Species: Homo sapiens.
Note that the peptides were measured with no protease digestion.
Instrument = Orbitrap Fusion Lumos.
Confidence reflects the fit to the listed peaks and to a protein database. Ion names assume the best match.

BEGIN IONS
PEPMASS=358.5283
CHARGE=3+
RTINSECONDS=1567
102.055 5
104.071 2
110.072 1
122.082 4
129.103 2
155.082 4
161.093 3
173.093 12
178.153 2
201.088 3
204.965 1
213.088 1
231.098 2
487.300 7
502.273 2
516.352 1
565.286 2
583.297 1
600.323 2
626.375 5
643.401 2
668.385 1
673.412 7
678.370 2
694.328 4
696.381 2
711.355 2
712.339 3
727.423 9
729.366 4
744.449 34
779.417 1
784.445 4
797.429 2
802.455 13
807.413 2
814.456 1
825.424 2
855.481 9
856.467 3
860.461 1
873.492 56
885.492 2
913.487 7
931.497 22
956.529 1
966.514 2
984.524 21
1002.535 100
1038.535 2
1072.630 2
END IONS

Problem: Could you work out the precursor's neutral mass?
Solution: Taking the proton mass 1.00728 off the m/z and then multiplying by 3 gives 1072.563 Da.

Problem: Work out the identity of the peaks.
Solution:
m/z 161.093: y(2)
m/z 487.300: y(5)
m/z 643.401: y(6)
m/z 744.449: y(7)
m/z 873.492: y(8)
m/z 1002.535: y(9)
m/z 201.088: b(2)
m/z 913.487: b(8)
m/z 984.524: b(9)
m/z 626.375: y(6)-NH3
m/z 727.423: y(7)-NH3
m/z 855.481: y(8)-H2O
m/z 856.467: y(8)-NH3
m/z 966.514: b(9)-H2O
m/z 173.093: a(2)
m/z 885.492: a(8)
m/z 956.529: a(9)
m/z 213.088: int ET-H2O
m/z 231.098: int ET
m/z 102.055: E immonium

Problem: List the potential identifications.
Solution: AEETRGRLAA
Chance of being right: 99%

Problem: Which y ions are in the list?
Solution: y2, y5, y6, y7, y8 and y9.

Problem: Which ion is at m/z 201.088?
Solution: m/z 201.088: b(2), the first 2 residues (AE), charge 1+.